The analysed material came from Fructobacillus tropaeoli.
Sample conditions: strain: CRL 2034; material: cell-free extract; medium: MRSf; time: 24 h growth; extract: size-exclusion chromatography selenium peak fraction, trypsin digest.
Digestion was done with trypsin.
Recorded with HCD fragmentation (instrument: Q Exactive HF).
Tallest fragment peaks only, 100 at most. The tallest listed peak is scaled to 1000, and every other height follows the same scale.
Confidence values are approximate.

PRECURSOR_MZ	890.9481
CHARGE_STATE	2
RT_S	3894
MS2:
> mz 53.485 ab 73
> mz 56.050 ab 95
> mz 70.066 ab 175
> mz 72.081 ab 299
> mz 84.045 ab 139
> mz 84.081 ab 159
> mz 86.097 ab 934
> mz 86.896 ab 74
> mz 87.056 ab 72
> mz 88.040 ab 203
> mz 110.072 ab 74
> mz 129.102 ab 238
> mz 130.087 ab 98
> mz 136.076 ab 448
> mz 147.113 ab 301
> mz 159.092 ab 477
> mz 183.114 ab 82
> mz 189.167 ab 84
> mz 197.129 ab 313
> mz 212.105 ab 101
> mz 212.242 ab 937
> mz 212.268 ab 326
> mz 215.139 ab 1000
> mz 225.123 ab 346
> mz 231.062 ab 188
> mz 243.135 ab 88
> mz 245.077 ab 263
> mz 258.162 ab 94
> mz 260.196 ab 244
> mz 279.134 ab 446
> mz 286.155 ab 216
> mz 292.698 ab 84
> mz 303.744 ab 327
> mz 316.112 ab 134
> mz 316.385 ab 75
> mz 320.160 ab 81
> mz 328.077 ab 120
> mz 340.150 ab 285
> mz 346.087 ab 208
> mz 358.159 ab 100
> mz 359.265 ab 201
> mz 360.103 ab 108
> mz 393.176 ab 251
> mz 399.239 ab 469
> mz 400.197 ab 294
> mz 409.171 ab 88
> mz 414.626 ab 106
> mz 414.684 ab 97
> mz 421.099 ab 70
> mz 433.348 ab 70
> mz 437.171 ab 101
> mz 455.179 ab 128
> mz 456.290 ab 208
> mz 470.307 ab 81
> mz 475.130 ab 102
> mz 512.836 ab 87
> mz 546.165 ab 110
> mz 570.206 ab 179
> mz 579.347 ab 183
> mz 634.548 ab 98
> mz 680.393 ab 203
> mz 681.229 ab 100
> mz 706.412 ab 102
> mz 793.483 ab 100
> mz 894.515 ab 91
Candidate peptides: {"ELDDDEAVTLTGYVLK": "secure"}
Calculated mass: 1779.8778 Da; Mass error: +2.1 ppm; Matched intensity: 48%; Bonds covered: 9 of 15; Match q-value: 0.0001; Protein: Transporter (FTRO_0060930, A0A3F3H238); Residues the ladder does not order: E1-L2, D4-V8, G12-Y13
Fragment annotation: 215.139 (a2), 86.097 (immonium L/I), 136.076 (immonium Y), 225.123 (b2-H2O), 147.113 (y1), 72.081 (immonium V), 340.150 (b3-H2O), 260.196 (y2), 129.102 (y1-H2O), 346.087 (DDD internal), 88.040 (immonium D), 680.393 (y6), 359.265 (y3), 579.347 (y5), 570.206 (b5-H2O), 84.081 (immonium K-NH3), 84.045 (immonium E-H2O), 316.112 (DEA internal), 455.179 (b4-H2O), 360.103 (DDE internal), 475.130 (DDDE internal), 358.159 (b3), 793.483 (y7), 130.087 (y1-NH3), 894.515 (y8), 243.135 (b2), 320.160 (GYV internal)